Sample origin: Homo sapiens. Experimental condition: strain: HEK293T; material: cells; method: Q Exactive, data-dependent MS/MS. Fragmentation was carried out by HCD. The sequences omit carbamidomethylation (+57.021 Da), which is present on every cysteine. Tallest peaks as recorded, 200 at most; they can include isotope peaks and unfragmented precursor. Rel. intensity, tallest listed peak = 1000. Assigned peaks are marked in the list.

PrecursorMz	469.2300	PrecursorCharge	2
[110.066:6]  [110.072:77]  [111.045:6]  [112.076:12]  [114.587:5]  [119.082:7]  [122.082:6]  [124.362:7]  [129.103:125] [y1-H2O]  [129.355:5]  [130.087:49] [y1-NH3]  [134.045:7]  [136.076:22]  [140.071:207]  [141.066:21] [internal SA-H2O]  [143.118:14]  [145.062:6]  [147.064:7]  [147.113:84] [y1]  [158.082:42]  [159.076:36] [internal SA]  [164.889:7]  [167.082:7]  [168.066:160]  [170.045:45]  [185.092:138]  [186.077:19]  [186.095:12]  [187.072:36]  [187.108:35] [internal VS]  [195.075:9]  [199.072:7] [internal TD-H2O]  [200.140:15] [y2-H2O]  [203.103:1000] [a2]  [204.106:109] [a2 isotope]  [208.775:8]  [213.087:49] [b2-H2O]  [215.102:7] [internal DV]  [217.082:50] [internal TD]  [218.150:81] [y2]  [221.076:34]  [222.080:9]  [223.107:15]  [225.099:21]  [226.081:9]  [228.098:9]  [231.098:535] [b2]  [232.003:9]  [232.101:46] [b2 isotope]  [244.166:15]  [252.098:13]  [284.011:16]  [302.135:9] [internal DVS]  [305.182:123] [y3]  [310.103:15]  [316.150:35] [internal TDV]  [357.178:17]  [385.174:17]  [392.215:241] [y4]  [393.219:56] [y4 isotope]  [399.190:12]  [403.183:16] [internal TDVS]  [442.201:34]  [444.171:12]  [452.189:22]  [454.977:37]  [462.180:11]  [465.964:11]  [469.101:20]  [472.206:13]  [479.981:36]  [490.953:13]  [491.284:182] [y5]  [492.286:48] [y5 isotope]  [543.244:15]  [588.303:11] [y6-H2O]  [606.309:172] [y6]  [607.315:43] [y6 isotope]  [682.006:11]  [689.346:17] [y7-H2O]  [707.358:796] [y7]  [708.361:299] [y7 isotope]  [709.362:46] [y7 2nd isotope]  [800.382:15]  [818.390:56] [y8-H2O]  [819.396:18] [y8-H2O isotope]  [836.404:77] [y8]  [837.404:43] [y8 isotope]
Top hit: TETDVSSAK
Confidence in the match: near certain, 99%
Theoretical neutral mass: 936.4400 Da
Protein: Microtubule-associated protein 4 (MAP4, P27816)
Location: 324-332
Organism: Homo sapiens